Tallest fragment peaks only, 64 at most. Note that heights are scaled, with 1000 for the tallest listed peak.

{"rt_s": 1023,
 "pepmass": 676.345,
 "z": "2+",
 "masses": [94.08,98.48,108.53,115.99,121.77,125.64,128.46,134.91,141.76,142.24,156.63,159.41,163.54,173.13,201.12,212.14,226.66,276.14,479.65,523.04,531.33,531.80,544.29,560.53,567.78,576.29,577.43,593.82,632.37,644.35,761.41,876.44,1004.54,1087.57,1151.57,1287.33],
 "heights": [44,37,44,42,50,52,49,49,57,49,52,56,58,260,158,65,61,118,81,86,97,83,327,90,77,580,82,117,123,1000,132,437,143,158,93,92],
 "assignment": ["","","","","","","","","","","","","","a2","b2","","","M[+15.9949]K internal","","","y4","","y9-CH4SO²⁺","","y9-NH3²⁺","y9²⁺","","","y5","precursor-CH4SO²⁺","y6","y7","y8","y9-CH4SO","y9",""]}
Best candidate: TVM[+15.9949]KDETVERK
P(correct): 99%
Next best: none in contention
Mods: oxidation on M3 | Calculated monoisotopic mass: 1350.6813 Da | Backbone bonds with an ion: 6 of 10 | Protein's organism: Prevotella intermedia | Observed mass: 1350.675 Da

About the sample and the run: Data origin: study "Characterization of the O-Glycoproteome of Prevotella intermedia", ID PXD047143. Sample origin: Prevotella intermedia ATCC 25611 = DSM 20706. Sample details: strain: ATCC 25611. The peptides result from digestion with trypsin. Recorded on Orbitrap Fusion Lumos.